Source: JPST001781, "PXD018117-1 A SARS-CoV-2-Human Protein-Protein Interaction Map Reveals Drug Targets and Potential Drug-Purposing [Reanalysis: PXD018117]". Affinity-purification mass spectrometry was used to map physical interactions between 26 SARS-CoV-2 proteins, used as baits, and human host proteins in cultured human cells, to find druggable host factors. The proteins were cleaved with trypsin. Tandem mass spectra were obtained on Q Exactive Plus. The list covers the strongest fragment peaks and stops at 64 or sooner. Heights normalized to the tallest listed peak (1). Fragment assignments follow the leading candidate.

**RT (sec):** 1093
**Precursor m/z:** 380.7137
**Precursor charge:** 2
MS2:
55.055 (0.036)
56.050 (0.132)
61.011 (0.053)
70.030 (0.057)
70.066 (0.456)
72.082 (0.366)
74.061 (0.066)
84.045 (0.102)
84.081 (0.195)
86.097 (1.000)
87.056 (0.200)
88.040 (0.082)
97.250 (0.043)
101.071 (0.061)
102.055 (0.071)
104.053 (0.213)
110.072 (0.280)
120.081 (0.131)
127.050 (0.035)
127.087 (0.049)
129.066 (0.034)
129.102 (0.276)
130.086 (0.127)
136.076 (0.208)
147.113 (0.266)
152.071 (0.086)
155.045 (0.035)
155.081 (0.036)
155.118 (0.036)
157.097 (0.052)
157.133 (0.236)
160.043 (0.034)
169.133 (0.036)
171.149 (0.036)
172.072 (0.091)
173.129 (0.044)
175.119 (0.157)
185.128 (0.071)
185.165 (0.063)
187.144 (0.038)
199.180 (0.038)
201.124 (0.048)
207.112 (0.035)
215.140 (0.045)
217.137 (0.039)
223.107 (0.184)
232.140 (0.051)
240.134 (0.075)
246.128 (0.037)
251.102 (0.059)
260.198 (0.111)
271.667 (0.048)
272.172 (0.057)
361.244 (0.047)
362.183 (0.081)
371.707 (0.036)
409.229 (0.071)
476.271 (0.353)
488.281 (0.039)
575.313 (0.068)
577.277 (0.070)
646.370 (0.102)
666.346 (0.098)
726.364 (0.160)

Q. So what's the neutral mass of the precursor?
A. The value is 759.413 Da, the product of (m/z − 1.00728) and 2.

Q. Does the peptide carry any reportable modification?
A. The answer is no.

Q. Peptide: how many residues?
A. Number of residues: 7.

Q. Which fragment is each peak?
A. 74.061 immonium T; 84.081 immonium K-17; 86.097 immonium L/I; 87.056 a1; 88.040 immonium D; 129.102 y1-18; 130.086 y1-17; 147.113 y1; 155.045 b2-17; 172.072 b2; 260.198 y2; 361.244 y3; 371.707 prec-18^2; 476.271 y4; 646.370 y6

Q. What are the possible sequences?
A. {"NGIDTLK": 0.99}

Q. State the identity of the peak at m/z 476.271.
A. What appears at m/z 476.271 is y4, namely the last 4 residues (DTLK), charge 1+.

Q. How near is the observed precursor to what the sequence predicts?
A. A theoretical m/z of 380.7136 puts the error at +0.2 ppm.

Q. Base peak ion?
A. The ion observed at m/z 86.097 is immonium L/I. It represents the immonium ion of leucine or isoleucine.

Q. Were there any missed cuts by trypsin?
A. None were missed.